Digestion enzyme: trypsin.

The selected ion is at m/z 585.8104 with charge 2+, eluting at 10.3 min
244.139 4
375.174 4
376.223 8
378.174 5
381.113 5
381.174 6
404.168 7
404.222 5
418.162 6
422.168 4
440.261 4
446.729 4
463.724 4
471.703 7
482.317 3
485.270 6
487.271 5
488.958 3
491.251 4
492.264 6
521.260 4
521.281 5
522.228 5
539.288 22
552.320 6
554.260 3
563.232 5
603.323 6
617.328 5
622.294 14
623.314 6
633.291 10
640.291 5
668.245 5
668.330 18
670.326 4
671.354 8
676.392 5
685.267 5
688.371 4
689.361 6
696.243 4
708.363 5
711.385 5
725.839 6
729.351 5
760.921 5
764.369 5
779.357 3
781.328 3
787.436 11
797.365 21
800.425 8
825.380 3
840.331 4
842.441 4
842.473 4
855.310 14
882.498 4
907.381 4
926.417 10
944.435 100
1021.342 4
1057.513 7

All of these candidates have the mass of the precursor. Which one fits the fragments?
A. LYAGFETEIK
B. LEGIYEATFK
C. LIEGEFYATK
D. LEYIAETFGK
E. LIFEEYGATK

LIFEEYGATK, option E. Series b and y, matched ions: 1 for A, 1 for B, 3 for C, 1 for D and 6 for E.

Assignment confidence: 99%
Matched peaks:
ion	m/z
y8	944.435
y5	539.288
y7	797.365
y6	668.330
y8-H2O	926.417
y4	376.223
y9	1057.513
b4-H2O	485.270
y5-H2O	521.281
y8-H2O++	463.724
y7-H2O	779.357